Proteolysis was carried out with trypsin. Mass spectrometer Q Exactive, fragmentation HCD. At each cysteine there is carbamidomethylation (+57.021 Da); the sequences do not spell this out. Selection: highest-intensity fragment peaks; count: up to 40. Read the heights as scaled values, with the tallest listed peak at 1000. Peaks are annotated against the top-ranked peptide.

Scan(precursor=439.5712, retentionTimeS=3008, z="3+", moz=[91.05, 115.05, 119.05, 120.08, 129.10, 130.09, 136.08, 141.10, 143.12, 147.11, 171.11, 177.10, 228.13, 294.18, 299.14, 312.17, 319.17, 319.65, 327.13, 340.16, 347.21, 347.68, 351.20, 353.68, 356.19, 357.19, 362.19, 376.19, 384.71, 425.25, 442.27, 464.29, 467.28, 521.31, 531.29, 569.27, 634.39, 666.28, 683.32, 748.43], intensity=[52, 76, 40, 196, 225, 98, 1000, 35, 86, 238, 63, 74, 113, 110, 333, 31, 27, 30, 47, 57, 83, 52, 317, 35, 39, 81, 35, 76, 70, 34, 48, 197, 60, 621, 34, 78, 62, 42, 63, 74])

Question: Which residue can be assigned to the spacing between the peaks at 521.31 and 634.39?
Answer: Gap of 113.08 observed, consistent with residue mass 113.08 for leucine or isoleucine (L/I).

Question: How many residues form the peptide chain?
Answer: Residues: 10.

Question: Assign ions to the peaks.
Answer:
- 120.08: F immonium
- 129.10: y1-H2O+
- 130.09: y1-NH3+
- 136.08: Y immonium
- 143.12: int. IG-CO
- 147.11: y1+
- 171.11: int. IG
- 228.13: int. NI
- 294.18: y2+
- 299.14: a2+
- 327.13: b2+
- 351.20: y3+
- 357.19: int. K(gg)N
- 464.29: y4+
- 521.31: y5+
- 569.27: b3+
- 634.39: y6+
- 666.28: b4-NH3+
- 683.32: b4+
- 748.43: y7+

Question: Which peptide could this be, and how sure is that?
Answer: YYK(gg)NIGLGFK, 0.99

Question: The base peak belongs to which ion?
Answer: mz=136.08; ion=Y immonium; description=the immonium ion of tyrosine

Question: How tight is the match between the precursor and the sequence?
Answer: Calculated m/z 439.5714 implies an error of -0.5 ppm.